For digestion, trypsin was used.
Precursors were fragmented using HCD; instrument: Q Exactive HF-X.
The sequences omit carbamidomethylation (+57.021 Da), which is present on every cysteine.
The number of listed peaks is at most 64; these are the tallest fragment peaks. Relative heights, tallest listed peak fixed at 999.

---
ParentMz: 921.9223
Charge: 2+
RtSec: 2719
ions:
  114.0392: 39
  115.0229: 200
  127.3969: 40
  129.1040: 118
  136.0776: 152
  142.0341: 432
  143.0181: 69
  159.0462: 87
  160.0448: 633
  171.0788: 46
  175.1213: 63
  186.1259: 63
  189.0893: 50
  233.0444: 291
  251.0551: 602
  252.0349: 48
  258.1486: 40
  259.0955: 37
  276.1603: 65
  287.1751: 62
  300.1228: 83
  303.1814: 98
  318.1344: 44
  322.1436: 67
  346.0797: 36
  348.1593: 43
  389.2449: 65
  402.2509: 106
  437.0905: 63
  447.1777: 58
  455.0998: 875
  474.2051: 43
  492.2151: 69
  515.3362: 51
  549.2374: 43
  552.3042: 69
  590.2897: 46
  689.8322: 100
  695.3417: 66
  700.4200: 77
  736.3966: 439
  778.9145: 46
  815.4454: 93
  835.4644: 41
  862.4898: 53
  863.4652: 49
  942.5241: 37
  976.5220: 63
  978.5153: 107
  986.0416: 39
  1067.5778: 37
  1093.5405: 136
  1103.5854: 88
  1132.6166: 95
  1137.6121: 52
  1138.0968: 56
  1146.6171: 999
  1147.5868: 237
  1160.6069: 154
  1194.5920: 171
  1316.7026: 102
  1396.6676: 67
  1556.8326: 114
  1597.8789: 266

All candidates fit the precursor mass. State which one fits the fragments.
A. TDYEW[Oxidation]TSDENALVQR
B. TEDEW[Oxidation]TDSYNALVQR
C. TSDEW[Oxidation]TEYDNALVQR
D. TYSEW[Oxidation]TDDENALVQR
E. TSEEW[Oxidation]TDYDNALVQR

E - TSEEW[Oxidation]TDYDNALVQR. Matched b and y ions stand at 5 for A, 6 for B, 8 for C, 5 for D and 13 for E.

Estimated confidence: good
Labelled peaks: 1194.5920 = y10, 136.0776 = imm Y, 1093.5405 = y9, 978.5153 = y8, 402.2509 = y3, 689.8322 = y11-H2O^2, 303.1814 = y2, 815.4454 = y7, 300.1228 = b3-H2O, 700.4200 = y6, 1396.6676 = y11, 175.1213 = y1, 447.1777 = b4, 515.3362 = y4, 189.0893 = b2, 171.0788 = b2-H2O, 318.1344 = b3